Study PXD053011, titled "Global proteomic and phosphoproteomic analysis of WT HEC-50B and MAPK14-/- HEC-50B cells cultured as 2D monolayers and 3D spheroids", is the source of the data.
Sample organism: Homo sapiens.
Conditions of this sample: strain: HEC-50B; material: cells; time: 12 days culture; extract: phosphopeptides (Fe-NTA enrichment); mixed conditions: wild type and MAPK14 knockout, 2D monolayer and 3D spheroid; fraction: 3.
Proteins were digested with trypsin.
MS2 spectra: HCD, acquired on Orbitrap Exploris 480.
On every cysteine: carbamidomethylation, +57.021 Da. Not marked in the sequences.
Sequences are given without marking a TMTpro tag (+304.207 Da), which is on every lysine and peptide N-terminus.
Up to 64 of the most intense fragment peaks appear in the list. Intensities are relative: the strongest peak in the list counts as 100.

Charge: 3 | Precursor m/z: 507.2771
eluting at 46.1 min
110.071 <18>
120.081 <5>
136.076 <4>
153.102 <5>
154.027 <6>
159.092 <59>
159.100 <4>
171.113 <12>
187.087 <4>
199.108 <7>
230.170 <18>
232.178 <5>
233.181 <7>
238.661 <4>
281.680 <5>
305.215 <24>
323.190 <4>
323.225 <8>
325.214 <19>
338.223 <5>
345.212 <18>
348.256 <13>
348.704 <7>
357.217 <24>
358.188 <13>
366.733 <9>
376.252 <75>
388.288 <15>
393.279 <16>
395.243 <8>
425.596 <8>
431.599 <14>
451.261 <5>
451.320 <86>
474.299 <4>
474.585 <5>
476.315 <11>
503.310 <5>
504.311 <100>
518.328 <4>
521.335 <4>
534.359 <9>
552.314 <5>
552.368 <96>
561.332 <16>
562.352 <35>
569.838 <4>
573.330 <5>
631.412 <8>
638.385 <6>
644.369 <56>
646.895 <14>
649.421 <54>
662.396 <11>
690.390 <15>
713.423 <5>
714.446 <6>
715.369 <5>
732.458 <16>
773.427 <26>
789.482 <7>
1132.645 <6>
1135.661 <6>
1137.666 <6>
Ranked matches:
  AQWT[Phospho]PTK, probability 99%
Mods: phosphorylation on T4 | Elemental formula: C54[13C]14H109N12[15N]4O20P | Theoretical neutral mass: 1518.8093 Da | Precursor error: +0.1 ppm | Cleavages seen: 6 of 6 | From protein: Centrosomal protein of 170 kDa (CEP170, Q5SW79) | Order taken from the database: none
Annotation:
mz,ion
159.092,W immonium
171.113,PT-CO internal
199.108,PT internal
305.215,cleaved tag
325.214,y3 2+
348.256,a1
366.733,y4-H3PO4 2+
376.252,b1
451.320,y1
476.315,a2
504.311,b2
534.359,y2-H2O
552.368,y2
631.412,y3-H2O
649.421,y3
662.396,a3
690.390,b3
732.458,y4-H3PO4
773.427,b4-H3PO4